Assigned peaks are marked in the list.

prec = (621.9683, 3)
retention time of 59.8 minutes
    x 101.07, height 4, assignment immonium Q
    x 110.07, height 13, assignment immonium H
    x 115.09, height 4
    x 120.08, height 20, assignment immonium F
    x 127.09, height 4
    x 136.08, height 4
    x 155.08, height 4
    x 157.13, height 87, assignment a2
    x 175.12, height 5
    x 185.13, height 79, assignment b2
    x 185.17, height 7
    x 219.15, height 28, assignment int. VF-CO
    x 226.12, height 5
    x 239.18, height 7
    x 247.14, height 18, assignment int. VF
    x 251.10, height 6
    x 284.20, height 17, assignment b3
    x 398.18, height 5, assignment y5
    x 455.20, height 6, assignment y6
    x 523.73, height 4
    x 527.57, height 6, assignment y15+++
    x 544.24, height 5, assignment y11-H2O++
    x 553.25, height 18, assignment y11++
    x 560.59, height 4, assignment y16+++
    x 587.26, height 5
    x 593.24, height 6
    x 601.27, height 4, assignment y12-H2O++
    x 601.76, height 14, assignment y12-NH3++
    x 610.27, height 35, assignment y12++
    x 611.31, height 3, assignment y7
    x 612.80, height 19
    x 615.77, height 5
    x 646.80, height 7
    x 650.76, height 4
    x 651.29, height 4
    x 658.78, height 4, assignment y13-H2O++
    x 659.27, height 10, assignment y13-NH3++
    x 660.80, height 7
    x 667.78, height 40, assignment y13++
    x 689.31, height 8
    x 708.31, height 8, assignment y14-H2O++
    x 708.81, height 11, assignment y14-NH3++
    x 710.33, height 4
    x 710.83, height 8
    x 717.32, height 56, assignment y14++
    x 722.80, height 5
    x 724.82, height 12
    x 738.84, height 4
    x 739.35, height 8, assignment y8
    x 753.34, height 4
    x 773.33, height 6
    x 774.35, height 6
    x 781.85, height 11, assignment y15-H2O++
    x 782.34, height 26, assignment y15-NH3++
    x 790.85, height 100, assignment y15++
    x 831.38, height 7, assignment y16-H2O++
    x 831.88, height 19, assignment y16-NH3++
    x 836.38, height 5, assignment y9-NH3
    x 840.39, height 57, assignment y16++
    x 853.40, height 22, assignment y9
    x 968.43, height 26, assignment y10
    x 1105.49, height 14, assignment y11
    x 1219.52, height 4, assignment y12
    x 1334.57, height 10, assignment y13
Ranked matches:
#1 ALVFVDNHDNQRGHGAGG 0.99
Calculated mass: 1862.8772 Da | Matched intensity: 83% | Neutral mass: 1862.883 Da

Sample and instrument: The sample was obtained from Homo sapiens. The sample: material: stimulated saliva; extract: LysC and trypsin digest; method: nano-LC C18 reversed phase, Q Exactive HF, top12 DDA HCD. Fragmented by HCD.